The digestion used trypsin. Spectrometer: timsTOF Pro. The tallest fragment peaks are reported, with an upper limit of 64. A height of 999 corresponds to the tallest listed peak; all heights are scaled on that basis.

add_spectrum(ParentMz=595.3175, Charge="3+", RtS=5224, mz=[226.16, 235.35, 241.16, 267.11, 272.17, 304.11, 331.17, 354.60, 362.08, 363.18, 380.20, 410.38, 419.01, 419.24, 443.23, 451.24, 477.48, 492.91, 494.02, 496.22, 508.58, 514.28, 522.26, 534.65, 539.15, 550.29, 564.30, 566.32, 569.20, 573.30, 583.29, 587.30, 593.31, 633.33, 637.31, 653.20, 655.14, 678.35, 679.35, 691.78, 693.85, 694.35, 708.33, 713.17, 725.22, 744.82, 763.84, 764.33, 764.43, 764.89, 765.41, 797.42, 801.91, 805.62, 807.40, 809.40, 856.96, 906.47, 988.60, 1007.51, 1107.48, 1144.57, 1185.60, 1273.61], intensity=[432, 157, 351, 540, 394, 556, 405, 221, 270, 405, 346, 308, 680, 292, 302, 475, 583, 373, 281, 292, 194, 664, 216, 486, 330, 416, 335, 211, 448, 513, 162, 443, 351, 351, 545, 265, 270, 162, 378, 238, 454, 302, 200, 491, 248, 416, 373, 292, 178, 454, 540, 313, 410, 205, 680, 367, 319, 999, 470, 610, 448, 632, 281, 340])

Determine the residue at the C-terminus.
Arginine [R].

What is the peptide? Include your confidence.
1. ALAAAIEHTVEQVFER [0.99]

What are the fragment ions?
906.47: y7, 807.40: y6, 1144.57: y9, 1007.51: y8, 637.31: y10++, 451.24: y3, 693.85: y11++, 764.89: y13++, 550.29: y4, 331.17: y5-NH3++, 1273.61: y10, 856.96: y15++, 678.35: y5

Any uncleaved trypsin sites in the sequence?
Missed cleavages: none.